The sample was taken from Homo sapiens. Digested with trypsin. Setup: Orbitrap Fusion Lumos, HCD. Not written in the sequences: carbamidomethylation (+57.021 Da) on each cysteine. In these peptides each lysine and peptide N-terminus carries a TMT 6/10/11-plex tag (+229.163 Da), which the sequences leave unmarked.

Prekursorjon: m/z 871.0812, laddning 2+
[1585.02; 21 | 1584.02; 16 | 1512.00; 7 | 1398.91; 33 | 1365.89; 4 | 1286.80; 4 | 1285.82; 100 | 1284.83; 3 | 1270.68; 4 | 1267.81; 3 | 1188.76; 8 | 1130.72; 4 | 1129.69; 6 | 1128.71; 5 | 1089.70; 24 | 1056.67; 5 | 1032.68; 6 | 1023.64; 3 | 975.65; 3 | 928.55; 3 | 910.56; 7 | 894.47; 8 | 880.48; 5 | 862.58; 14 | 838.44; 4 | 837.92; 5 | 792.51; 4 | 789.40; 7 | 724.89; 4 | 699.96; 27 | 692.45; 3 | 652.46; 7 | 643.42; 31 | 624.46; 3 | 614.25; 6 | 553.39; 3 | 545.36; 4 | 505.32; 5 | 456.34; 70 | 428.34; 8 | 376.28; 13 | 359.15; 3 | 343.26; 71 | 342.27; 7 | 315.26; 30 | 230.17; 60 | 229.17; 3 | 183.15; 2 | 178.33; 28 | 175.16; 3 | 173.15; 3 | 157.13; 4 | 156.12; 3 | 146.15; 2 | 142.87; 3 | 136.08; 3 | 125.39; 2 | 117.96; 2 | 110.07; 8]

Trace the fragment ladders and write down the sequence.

The precursor m/z of 871.0812 at charge 2+ translates to a neutral mass of 1740.148 Da.

y series | from C-terminus | start H2O + H+ (19.018):
y1 376.28: +357.26 = K(+229.16)
y2 505.32: +129.04 = E
y3 862.58: +357.26 = K(+229.16)
y4 975.65: +113.07 = L/I
y5 1032.68: +57.03 = G
y6 1089.70: +57.02 = G
y7 1188.76: +99.06 = V
y8 1285.82: +97.06 = P
y9 1398.91: +113.09 = L/I
End of the y ladder to MH+: 342.25 = L/I with the terminal +229.16

Here is the b series, read from the N-terminus and starting from a proton (1.007):
b1 343.26: +342.25 = L/I with the terminal +229.16
b2 456.34: +113.08 = L/I
b3 553.39: +97.05 = P
b4 652.46: +99.07 = V
b? 1365.89: +713.43 = an unresolved gap
What is left from the last b ion to MH+ less water: 357.25 = K(+229.16)

The peptide comes out as ILPVGGIKEK, calculated mass 1740.148 Da. The mass differences alone cannot distinguish L from I.

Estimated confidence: secure, 99%
Labelled peaks: 230.17 -> intact tag, 315.26 -> a1, 343.26 -> b1, 376.28 -> y1, 428.34 -> a2, 456.34 -> b2, 505.32 -> y2, 545.36 -> y6^2, 553.39 -> b3, 624.46 -> a4, 643.42 -> y8^2, 652.46 -> b4, 699.96 -> y9^2, 862.58 -> y3, 975.65 -> y4, 1032.68 -> y5, 1089.70 -> y6, 1188.76 -> y7, 1267.81 -> y8-H2O, 1285.82 -> y8, 1365.89 -> b9, 1398.91 -> y9